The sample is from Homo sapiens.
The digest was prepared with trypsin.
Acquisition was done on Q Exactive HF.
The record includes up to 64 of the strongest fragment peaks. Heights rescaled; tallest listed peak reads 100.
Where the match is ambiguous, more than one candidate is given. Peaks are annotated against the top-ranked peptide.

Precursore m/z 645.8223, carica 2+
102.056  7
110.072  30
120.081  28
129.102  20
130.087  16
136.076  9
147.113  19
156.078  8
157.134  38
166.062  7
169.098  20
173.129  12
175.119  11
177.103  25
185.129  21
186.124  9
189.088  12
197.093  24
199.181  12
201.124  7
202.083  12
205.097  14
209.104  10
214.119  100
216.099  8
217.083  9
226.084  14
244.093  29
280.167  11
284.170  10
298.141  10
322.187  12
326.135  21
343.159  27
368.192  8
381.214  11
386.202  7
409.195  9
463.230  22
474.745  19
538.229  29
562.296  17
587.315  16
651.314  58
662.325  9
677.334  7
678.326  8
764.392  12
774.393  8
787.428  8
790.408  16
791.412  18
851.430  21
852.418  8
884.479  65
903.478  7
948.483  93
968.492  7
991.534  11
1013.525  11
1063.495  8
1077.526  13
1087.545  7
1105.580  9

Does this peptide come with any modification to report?
Yes, it has oxidation on M9.

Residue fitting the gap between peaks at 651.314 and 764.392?
Measured gap 113.078 versus residue mass 113.084: a match to leucine or isoleucine (L/I).

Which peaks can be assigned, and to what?
175.119 y1 | 538.229 y4 | 651.314 y5 | 764.392 y6 | 851.430 y7 | 948.483 y8 | 474.745 y8++ | 1077.526 y9 | 214.119 b2 | 343.159 b3 | 587.315 y5-CH4SO | 787.428 y7-CH4SO | 884.479 y8-CH4SO | 1013.525 y9-CH4SO | 197.093 b2-NH3 | 326.135 b3-NH3 | 186.124 a2 | 102.056 imm. E

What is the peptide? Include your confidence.
VNEPSILEM(ox)SR
How sure: 0.99

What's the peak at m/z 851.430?
m/z 851.430 is labelled y7, which refers to the last 7 residues (SILEMSR), charge 1+.

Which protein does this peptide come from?
Apolipoprotein L1 (APOL1, O14791), residues 321 to 331.

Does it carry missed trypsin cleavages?
It has none.